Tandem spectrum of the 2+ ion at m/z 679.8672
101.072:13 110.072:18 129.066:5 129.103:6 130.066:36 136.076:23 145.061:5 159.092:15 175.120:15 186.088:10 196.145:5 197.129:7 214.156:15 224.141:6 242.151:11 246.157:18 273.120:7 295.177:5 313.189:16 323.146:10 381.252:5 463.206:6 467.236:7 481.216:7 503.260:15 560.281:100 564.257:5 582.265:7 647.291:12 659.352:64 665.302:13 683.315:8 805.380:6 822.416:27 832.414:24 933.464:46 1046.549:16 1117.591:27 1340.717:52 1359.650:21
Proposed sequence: QLAITGDEDRLK - 0.90
Mods: none; Elemental formula: C57H99N17O21; Calculated mass: 1357.7201 Da; Mass error: -0.2 ppm; Matched intensity: 27%; Bonds covered: 4 of 11; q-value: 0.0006; Source protein: Aspartate--ammonia ligase (asnA, A0A7H8UCI1); Residues: 264-275; Species: Enterobacter cloacae; Order not shown by the fragments: Q1-L2, G6-K12
Labelled peaks:
832.41,y7
933.46,y8
467.24,y8^2+
1046.55,y9
1117.59,y10
242.15,b2
313.19,b3
129.10,y1-18
224.14,b2-18
295.18,b3-18
101.07,a1
214.16,a2

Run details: Sample species: Enterobacter cloacae. Conditions of this sample: strain: ATCC 23355; material: cell lysate; extract: streptavidin enrichment of click-labelled proteins. The sample was digested using trypsin. The measurements were made on Q Exactive Plus. The peak lists were processed by MaxQuant, which moves fragments of known charge to their 1+ m/z.